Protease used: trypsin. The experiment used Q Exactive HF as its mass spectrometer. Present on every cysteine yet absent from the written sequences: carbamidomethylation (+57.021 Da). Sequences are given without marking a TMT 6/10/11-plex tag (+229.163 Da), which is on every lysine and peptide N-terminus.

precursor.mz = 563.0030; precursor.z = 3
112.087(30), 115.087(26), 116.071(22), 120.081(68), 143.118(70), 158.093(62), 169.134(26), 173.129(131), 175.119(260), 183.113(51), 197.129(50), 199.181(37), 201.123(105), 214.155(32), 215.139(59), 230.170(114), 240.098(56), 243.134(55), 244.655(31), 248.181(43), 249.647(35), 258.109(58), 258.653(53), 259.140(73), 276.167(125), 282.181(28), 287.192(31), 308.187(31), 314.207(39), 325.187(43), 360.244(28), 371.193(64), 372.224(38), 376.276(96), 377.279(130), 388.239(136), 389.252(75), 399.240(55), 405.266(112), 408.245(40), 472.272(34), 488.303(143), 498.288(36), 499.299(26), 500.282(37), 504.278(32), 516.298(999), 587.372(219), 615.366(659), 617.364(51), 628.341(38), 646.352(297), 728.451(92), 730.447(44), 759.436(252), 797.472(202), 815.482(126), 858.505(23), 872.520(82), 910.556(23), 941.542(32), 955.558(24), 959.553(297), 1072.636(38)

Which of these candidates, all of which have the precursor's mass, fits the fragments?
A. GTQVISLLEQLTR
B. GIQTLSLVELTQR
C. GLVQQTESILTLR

Answer: A
b and y ions that find a matching peak: 14 for A, 4 for B and 3 for C.

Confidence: firm, 99%
Interpreted peaks: 175.119 = y1; 276.167 = y2; 389.252 = y3; 646.352 = y5; 759.436 = y6; 872.520 = y7; 959.553 = y8; 1072.636 = y9; 287.192 = b1; 388.239 = b2; 516.298 = b3; 615.366 = b4; 728.451 = b5; 815.482 = b6; 158.093 = y1-NH3; 259.140 = y2-NH3; 372.224 = y3-NH3; 499.299 = y4-H2O; 500.282 = y4-NH3; 628.341 = y5-H2O; 941.542 = y8-H2O; 498.288 = b3-H2O; 797.472 = b6-H2O; 910.556 = b7-H2O; 360.244 = a2; 488.303 = a3; 587.372 = a4; 173.129 = internal-IS-CO; 183.113 = internal-IS-H2O; 197.129 = internal-LT-H2O; 201.123 = internal-IS; 215.139 = internal-LT; 240.098 = internal-EQ-H2O; 243.134 = internal-LE; 258.109 = internal-EQ; 314.207 = internal-ISL; 371.193 = internal-LEQ; 112.087 = imm(R-NH3); 230.170 = cleaved tag